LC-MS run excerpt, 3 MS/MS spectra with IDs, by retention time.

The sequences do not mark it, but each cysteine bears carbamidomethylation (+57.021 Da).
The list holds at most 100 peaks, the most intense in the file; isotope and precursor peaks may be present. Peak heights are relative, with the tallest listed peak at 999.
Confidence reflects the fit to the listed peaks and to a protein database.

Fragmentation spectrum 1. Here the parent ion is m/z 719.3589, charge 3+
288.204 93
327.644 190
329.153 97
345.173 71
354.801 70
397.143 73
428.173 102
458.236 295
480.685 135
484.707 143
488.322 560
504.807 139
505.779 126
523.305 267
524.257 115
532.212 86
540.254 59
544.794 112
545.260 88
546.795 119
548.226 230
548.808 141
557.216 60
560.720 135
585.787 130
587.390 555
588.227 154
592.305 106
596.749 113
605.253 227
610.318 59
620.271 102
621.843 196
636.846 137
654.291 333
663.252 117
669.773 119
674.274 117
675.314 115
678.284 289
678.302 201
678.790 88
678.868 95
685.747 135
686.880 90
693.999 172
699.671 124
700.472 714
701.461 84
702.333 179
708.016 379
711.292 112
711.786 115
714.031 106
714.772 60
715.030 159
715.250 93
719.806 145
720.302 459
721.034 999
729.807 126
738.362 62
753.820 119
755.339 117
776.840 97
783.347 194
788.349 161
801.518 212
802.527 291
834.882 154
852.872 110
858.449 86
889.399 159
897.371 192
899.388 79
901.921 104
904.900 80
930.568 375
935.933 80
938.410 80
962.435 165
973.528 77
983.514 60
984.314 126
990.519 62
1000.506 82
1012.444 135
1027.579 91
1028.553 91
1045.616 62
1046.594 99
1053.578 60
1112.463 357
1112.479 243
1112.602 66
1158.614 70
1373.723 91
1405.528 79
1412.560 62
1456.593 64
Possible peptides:
1. RGDNPNENNTNETLVSILR (prob. 99%)
Peak labels: y2 288.204; b3 329.153; y4 488.322; b5 540.254; b10-NH3(2+) 548.226; y5 587.390; b11-NH3(2+) 605.253; y11-NH3(2+) 621.843; b6 654.291; b12-NH3(2+) 669.773; b12(2+) 678.284; b12(2+)+i 678.790; y12-NH3(2+) 678.868; y6 700.472; b14-NH3(2+) 776.840; b7 783.347; y7 801.518; b15(2+) 834.882; b8 897.371; y8 930.568; y18(2+) 1000.506; y9-NH3 1027.579; b10 1112.479; y12 1373.723; b13 1456.593

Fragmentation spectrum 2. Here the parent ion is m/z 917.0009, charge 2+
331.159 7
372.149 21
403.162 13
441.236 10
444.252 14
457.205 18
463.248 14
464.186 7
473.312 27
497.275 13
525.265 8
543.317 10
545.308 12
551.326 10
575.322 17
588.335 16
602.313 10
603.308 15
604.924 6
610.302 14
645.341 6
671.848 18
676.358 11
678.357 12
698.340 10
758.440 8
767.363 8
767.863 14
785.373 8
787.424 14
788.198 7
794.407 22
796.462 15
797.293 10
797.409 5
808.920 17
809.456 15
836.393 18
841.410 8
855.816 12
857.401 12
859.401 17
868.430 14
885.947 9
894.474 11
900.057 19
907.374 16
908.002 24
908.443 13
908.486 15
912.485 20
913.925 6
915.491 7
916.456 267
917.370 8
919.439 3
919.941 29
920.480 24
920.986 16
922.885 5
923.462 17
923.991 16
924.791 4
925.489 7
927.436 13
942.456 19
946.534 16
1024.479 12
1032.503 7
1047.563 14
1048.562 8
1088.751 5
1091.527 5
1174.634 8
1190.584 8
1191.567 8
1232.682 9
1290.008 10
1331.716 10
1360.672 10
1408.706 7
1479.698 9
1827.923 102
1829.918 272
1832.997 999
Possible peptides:
1. KSDLTGAISTVTADNLVK (prob. 90%)
Peak labels: b3 331.159; b4 444.252; y4 473.312; y5 588.335; b6 602.313; b14-H2O(2+) 671.848; b16(2+) 794.407; parent-H2O(2+) 908.002; parent-NH3(2+) 908.486; y10 1047.563; y10+i 1048.562; b12 1174.634; b14 1360.672; parent 1832.997

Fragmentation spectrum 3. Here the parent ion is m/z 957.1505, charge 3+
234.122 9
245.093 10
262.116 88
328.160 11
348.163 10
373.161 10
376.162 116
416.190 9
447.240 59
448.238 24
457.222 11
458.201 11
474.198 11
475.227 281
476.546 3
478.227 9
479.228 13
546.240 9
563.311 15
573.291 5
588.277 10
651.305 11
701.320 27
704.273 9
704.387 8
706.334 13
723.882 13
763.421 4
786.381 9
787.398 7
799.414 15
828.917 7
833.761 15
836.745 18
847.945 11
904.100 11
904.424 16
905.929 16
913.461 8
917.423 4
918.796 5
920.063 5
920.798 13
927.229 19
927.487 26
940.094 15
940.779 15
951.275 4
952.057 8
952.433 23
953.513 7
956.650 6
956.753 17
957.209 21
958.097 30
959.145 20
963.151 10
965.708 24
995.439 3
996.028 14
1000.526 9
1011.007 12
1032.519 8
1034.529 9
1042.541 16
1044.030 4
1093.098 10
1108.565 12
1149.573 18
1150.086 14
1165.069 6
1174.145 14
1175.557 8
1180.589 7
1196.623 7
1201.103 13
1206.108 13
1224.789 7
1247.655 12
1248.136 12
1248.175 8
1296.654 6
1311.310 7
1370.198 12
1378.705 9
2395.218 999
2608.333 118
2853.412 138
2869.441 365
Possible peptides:
1. NFNVPDVPEYVIHNGNPISTVLDTSK (prob. 90%)
Peak labels: a2 234.122; b2-NH3 245.093; b2 262.116; a3 348.163; b3 376.162; b4-H2O 457.222; b4-NH3 458.201; b4 475.227; y5 563.311; y7 763.421; b7 786.381; y16(2+) 847.945; b9-NH3 995.439; y19(2+) 1042.541; y21(2+) 1149.573; b10 1175.557; y23(2+) 1247.655; y22 2395.218; y24 2608.333; parent 2869.441

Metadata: Sample source (organism): Flavobacterium johnsoniae. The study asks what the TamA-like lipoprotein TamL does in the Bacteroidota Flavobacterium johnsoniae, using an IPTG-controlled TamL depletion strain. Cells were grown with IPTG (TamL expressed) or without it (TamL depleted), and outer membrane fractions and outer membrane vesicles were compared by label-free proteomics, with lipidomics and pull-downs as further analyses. Sample conditions: medium: CYE medium. Digestion was done with trypsin. MS instrument: timsTOF Pro.